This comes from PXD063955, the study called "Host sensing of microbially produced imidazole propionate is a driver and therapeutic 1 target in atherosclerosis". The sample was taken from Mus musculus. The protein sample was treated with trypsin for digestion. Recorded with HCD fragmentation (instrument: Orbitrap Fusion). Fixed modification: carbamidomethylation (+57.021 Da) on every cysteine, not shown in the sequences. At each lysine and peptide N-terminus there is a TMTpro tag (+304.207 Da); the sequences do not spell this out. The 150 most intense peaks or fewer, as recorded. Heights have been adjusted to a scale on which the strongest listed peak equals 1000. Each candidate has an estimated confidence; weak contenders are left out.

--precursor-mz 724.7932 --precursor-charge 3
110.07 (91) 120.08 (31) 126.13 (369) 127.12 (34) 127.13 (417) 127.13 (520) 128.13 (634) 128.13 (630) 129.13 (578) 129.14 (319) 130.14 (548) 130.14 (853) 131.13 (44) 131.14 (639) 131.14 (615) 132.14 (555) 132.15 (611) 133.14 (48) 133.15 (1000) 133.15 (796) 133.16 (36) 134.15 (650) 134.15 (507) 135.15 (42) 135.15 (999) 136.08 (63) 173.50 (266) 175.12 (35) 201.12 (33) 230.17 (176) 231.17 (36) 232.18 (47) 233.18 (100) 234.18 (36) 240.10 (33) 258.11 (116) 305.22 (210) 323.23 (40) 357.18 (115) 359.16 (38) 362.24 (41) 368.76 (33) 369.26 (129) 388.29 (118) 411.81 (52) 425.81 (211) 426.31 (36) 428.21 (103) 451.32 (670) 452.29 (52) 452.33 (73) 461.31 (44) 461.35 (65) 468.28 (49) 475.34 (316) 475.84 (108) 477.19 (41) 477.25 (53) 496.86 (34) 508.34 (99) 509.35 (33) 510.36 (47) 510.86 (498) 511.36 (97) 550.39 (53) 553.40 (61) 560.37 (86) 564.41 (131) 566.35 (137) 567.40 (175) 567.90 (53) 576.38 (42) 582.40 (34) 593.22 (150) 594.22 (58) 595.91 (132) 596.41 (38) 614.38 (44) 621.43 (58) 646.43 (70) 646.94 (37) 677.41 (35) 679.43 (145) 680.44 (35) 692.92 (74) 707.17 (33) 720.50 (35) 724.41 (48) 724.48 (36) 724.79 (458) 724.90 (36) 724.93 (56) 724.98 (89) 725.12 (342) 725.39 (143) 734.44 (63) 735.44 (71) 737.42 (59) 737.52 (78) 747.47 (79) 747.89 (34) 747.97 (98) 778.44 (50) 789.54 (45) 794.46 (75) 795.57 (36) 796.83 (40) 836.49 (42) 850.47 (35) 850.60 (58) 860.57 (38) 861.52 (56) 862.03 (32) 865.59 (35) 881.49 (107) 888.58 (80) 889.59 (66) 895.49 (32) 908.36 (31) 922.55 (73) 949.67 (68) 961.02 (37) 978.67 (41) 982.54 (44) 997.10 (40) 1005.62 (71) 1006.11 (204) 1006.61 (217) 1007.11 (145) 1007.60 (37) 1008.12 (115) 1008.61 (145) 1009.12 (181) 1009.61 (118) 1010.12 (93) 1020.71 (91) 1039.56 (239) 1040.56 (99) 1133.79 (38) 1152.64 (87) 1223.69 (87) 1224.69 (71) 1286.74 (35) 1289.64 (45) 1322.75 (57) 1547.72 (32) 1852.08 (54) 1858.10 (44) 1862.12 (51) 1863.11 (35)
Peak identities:
126.13 → reporter
127.12 → reporter
127.13 → reporter
127.13 → reporter
128.13 → reporter
128.13 → reporter
129.13 → reporter
129.14 → reporter
130.14 → reporter
130.14 → reporter
131.13 → reporter
131.14 → reporter
131.14 → reporter
132.14 → reporter
132.15 → reporter
133.14 → reporter
133.15 → reporter
133.15 → reporter
133.16 → reporter
134.15 → reporter
134.15 → reporter
135.15 → reporter
135.15 → reporter
305.22 → tag ion
369.26 → b_1(2+)
425.81 → b_2(2+)
426.31 → b_2(2+) isotope
451.32 → y_1
452.33 → y_1 isotope
475.34 → b_3(2+)
475.84 → b_3(2+) isotope
510.86 → b_4(2+)
511.36 → b_4(2+) isotope
566.35 → y_2
567.40 → b_5(2+)
567.90 → b_5(2+) isotope
595.91 → b_6(2+)
596.41 → b_6(2+) isotope
646.43 → b_7(2+)
646.94 → b_7(2+) isotope
679.43 → y_3
680.44 → y_3 isotope
724.79 → precursor(3+)
737.52 → b_1
747.47 → b_9(2+)
747.97 → b_9(2+) isotope
794.46 → y_4
850.60 → b_2
861.52 → b_11(2+)
862.03 → b_11(2+) isotope
881.49 → y_5
949.67 → b_3
982.54 → y_6
1020.71 → b_4
1039.56 → y_7
1040.56 → y_7 isotope
1133.79 → b_5
1152.64 → y_8
1223.69 → y_9
1224.69 → y_9 isotope
1322.75 → y_10
Top hit: KIVAIGTSDLDK
Match confidence: strong, 90%
Molecular formula: C79[13C]21H173N17[15N]6O28; Monoisotopic mass: 2171.3347 Da; Mass error: +10.6 ppm; Intensity explained: 72%; Bonds covered: 11 of 11; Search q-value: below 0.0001; From protein: Glutamate--cysteine ligase regulatory subunit (Gclm, O09172); Residues: 158-169; Observed mass: 2171.358 Da; Order taken from the database: none